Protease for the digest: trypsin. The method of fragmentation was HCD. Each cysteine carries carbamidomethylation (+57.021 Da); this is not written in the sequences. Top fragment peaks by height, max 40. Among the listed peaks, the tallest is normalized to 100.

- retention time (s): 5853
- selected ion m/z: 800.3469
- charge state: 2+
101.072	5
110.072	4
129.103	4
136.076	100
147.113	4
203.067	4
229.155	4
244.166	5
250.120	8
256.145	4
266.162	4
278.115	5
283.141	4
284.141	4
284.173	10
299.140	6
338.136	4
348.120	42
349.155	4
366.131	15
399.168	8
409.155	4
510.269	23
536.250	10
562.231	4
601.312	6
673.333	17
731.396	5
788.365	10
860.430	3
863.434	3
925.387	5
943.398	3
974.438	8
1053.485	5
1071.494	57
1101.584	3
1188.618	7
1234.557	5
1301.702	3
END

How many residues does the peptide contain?
12 residues long.

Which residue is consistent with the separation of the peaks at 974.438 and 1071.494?
Gap 97.056: proline (P), residue mass 97.053.

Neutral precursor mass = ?
That works out to 1598.679 Da: (m/z − 1.00728) × 2.

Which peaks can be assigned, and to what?
* 147.113 = y1
* 284.173 = y2
* 510.269 = y4
* 673.333 = y5
* 788.365 = y6
* 974.438 = y7
* 1071.494 = y8
* 536.250 = y8(2+)
* 1234.557 = y9
* 203.067 = b2
* 366.131 = b3
* 129.103 = y1-H2O
* 266.162 = y2-H2O
* 1053.485 = y8-H2O
* 348.120 = b3-H2O
* 338.136 = a3
* 256.145 = int PW-CO
* 284.141 = int PW
* 399.168 = int PWD
* 562.231 = int YPWD
* 110.072 = immonium H
* 136.076 = immonium Y

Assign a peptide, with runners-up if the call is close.
DSYYPWDYPEHK (almost certain)

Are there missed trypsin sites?
Count: 0.

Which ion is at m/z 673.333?
m/z 673.333 is labelled y5, which refers to the last 5 residues (YPEHK), charge 1+.

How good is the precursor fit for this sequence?
Error +7.2 ppm vs. calculated m/z 800.3412.

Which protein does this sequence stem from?
RE31024p (CG3192-RB, C7LAB3), residues 107 to 118; it is shared, with other genes numbering 1.